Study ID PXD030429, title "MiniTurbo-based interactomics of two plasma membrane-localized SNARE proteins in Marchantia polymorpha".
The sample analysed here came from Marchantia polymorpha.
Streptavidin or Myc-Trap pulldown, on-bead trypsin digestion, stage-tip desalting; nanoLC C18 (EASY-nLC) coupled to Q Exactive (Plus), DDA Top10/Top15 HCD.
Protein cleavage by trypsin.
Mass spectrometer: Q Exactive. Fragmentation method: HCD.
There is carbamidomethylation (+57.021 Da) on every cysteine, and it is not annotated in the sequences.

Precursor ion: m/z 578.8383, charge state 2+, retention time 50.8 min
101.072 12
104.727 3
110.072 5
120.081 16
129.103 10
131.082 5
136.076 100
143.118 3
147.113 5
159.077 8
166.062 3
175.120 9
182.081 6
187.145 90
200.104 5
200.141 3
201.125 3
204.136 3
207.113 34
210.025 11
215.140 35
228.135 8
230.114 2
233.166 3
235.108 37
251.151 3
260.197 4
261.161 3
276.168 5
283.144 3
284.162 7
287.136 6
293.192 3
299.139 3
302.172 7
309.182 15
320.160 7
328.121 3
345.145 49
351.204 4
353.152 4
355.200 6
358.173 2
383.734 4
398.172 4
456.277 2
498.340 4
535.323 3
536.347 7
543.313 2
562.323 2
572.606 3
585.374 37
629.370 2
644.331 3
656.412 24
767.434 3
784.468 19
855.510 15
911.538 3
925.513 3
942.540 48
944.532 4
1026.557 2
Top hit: TLSAQAPVLTR, 99%
Mods: none
Chemical formula: C50H89N15O16
Bond coverage: 7 of 10
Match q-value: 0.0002
Protein match: BAT2 N-terminal domain-containing protein (AXG93_1487s1160, A0A176WN51)
Residues: 169-179
Precursor neutral mass: 1155.662 Da
Residues whose order the peaks leave open: T1-L2, P7-L9
Annotated peaks:
101.072 12 Q immonium
104.727 3 unassigned
110.072 5 unassigned
120.081 16 unassigned
129.103 10 unassigned
131.082 5 int(SA-CO)
136.076 100 unassigned
143.118 3 unassigned
147.113 5 unassigned
159.077 8 int(SA)
166.062 3 unassigned
175.120 9 y1
182.081 6 unassigned
187.145 90 a2
200.104 5 int(AQ)
200.141 3 unassigned
201.125 3 int(LS)
204.136 3 unassigned
207.113 34 unassigned
210.025 11 unassigned
215.140 35 b2
228.135 8 unassigned
230.114 2 unassigned
233.166 3 unassigned
235.108 37 unassigned
251.151 3 unassigned
260.197 4 unassigned
261.161 3 unassigned
276.168 5 y2
283.144 3 unassigned
284.162 7 b3-H2O
287.136 6 int(SAQ)
293.192 3 y5++
299.139 3 unassigned
302.172 7 b3
309.182 15 unassigned
320.160 7 unassigned
328.121 3 unassigned
345.145 49 unassigned
351.204 4 unassigned
353.152 4 unassigned
355.200 6 b4-H2O
358.173 2 int(SAQA)
383.734 4 y7-H2O++
398.172 4 unassigned
456.277 2 unassigned
498.340 4 unassigned
535.323 3 unassigned
536.347 7 unassigned
543.313 2 unassigned
562.323 2 unassigned
572.606 3 unassigned
585.374 37 y5
629.370 2 unassigned
644.331 3 unassigned
656.412 24 y6
767.434 3 unassigned
784.468 19 y7
855.510 15 y8
911.538 3 unassigned
925.513 3 y9-NH3
942.540 48 y9
944.532 4 unassigned
1026.557 2 unassigned